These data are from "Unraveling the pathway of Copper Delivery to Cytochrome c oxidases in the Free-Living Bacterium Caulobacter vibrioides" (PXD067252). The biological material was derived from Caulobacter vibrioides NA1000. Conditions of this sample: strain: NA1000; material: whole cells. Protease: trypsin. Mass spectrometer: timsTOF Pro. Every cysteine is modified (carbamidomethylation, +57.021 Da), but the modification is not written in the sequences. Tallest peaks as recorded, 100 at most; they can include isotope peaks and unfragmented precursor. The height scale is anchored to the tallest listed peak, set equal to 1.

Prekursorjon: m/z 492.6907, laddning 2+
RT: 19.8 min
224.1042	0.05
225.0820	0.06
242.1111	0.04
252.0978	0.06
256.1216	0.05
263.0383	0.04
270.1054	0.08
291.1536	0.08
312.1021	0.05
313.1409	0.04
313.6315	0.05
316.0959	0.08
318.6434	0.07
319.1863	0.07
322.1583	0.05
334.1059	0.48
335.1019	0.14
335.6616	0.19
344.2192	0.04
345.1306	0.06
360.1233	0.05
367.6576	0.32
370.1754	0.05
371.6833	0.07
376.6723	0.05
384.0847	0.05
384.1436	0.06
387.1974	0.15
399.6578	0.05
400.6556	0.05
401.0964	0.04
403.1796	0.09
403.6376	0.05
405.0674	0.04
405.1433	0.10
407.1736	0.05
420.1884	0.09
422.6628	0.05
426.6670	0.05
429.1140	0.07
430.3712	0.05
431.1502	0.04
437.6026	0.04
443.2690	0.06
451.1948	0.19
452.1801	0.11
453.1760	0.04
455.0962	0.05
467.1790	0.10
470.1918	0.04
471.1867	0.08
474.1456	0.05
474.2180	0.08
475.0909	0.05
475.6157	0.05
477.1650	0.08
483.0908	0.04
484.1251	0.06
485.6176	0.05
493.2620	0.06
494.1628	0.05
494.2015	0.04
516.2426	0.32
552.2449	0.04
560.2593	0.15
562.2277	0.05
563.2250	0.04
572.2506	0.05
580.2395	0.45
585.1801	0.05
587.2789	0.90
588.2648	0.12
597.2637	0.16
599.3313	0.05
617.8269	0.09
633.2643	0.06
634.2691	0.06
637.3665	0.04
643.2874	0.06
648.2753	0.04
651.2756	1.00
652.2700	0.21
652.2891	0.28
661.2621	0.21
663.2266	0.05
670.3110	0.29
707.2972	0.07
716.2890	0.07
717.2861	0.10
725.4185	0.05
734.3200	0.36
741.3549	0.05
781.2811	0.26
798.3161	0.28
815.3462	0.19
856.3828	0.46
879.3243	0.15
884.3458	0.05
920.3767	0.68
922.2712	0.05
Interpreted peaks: y5 at 651.2756 | y5-CH4SO at 587.2789 | b3 at 334.1059 | y4 at 580.2395 | y6-CH4SO++ at 367.6576 | y4-CH4SO at 516.2426 | y6 at 798.3161 | y6-NH3 at 781.2811 | y3 at 451.1948 | y3-CH4SO at 387.1974 | b4 at 405.1433 | b3-H2O at 316.0959 | b3-CH4SO at 270.1054 | int(M(+15.99)AEE) at 477.1650 | y5-H2O at 633.2643 | y4-H2O at 562.2277 | y2 at 322.1583 | y6++ at 399.6578 | y7-NH3++ at 426.6670 | b6 at 663.2266
Top candidate: DAM(+15.99)AEEM(+15.99)R (firm)
Calculated monoisotopic mass: 983.3688 Da; Precursor error: -2.0 ppm; Intensity explained: 41%; Cleavages seen: 5 of 7; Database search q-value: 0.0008; Protein match: Pyruvate dehydrogenase E1 component subunit beta (CCNA_01800, A0A0H3C950); Species: Caulobacter vibrioides; Measured neutral mass: 983.367 Da; Order taken from the database: D1-A2, M7-R8